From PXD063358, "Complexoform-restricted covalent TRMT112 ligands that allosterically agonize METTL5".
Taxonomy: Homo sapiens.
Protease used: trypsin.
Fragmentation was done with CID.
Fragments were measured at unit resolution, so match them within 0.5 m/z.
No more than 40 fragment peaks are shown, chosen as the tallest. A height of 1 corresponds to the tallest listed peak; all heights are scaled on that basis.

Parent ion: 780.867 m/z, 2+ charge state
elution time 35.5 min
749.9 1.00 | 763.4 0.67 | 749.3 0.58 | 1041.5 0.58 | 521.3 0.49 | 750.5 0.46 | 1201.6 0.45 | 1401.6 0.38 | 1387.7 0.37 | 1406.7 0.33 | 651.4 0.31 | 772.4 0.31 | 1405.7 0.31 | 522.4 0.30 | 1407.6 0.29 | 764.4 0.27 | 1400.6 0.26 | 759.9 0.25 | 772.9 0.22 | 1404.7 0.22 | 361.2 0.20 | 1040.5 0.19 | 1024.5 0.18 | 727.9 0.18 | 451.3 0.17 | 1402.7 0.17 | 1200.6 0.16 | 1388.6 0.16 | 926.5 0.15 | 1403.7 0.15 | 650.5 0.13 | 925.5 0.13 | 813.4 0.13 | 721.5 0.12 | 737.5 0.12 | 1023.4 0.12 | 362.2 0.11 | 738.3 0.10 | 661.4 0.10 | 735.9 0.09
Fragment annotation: 361.2 y3; 521.3 b2; 749.3 y6; 925.5 b5; 1023.4 y8-NH3; 1040.5 y8; 1200.6 b7
Call: (tmtpro)-TDQYLC(cam)DADR, 0.90
Modifications: a TMTpro tag on the N-terminus and carbamidomethylation on C6
Chemical formula: C58[13C]7H102N16[15N]2O24S
Theoretical neutral mass: 1559.7211 Da
Share of listed intensity explained: 17%
Source protein: 5-taurinomethyluridine-[tRNA] synthase subunit MTO1, mitochondrial (MTO1, Q9Y2Z2)
Location: 702-711